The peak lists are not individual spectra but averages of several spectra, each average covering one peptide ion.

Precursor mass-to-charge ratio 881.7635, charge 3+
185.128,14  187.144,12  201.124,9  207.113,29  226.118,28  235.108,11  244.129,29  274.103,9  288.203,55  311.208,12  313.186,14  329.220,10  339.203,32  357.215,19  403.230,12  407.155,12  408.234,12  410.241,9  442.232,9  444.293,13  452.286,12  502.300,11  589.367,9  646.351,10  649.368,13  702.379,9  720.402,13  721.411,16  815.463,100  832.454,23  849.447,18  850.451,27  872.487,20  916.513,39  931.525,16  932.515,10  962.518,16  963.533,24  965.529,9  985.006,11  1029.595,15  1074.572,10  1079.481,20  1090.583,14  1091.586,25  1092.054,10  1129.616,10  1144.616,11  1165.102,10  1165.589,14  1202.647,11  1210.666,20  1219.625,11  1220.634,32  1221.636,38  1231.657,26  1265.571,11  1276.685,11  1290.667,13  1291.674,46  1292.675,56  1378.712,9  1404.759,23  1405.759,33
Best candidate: DC(+57.02)NEKLFTAWFSDLTPETLVTR
Posterior probability: 90%
Modifications: carbamidomethylation on C2; Calculated monoisotopic mass: 2642.2687 Da; Explained intensity: 20%; Bond coverage: 8 of 21; From protein: Glutathione synthetase (gshB, P04425); Residues: 121-142; Protein's organism: Escherichia coli; Order not shown by the fragments: D1-A9, P16-E17, T18-R22
Assignments:
y5: 589.367
y7 +PE: 815.463
y7^2+: 408.234
y8 +T: 916.513
y9 +L: 1029.595
y10 +D: 1144.616
y11 +S: 1231.657
y12 +F: 1378.712
b9: 1079.481
b10 +W: 1265.571

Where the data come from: The sample was taken from Escherichia coli. Fragmentation used: HCD.